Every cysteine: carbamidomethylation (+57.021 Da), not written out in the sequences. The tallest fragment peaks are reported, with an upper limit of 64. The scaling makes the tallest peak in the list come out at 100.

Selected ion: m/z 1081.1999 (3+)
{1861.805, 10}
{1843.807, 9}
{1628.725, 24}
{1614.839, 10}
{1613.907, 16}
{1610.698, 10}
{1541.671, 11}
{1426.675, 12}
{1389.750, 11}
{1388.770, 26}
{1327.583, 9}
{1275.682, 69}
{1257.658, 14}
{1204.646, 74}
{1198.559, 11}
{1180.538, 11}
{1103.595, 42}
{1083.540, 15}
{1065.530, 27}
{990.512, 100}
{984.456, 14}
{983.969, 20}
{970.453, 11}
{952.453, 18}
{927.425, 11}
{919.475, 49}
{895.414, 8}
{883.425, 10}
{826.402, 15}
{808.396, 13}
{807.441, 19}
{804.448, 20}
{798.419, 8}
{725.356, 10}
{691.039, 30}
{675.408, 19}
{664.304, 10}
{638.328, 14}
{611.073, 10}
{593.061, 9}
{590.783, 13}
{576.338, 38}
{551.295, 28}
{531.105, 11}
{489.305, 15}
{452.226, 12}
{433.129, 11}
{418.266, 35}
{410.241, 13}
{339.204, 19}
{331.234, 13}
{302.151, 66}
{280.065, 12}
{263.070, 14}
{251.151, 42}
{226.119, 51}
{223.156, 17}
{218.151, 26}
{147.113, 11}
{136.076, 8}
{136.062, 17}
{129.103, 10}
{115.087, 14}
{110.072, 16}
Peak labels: none
Best candidate: no confident match

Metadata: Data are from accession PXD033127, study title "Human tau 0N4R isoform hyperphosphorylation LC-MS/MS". The sample analysed here came from Homo sapiens. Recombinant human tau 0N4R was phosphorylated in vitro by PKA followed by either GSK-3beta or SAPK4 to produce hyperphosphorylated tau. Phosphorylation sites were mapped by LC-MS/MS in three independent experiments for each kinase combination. Sample details: material: recombinant tau 0N4R protein; genotype: wild type tau; treatment: PKA then GSK-3beta phosphorylation. Cleaved with trypsin. Instrument of acquisition: Q Exactive.